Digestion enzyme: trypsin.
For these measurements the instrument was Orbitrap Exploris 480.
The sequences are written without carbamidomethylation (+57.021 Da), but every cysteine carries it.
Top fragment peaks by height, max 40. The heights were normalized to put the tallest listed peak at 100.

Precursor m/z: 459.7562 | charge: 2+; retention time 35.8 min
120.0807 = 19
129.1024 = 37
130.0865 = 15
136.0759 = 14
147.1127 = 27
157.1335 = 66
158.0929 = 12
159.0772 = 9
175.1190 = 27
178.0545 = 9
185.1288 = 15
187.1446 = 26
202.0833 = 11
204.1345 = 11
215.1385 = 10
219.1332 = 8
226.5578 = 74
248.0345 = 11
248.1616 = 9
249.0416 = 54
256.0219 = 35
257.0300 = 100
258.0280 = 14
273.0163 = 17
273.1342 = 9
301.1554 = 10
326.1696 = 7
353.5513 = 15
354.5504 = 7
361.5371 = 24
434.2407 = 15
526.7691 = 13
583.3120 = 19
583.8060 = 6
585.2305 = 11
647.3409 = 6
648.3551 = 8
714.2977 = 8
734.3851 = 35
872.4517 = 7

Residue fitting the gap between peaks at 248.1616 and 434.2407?
The interval measures 186.0791 and matches tryptophan (W), residue mass 186.0793.

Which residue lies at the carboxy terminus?
Lysine, K.

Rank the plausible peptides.
1. ALSNVWTK	0.99

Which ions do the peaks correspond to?
129.1024 [y1-18], 130.0865 [y1-17], 147.1127 [y1], 157.1335 [a2], 185.1288 [b2], 248.1616 [y2], 434.2407 [y3], 734.3851 [y6]

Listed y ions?
y1, y2, y3 and y6.

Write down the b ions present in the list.
b2.

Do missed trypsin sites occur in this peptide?
None present.

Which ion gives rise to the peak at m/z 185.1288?
You are looking at b2 at m/z 185.1288, which corresponds to the first 2 residues (AL), charge 1+.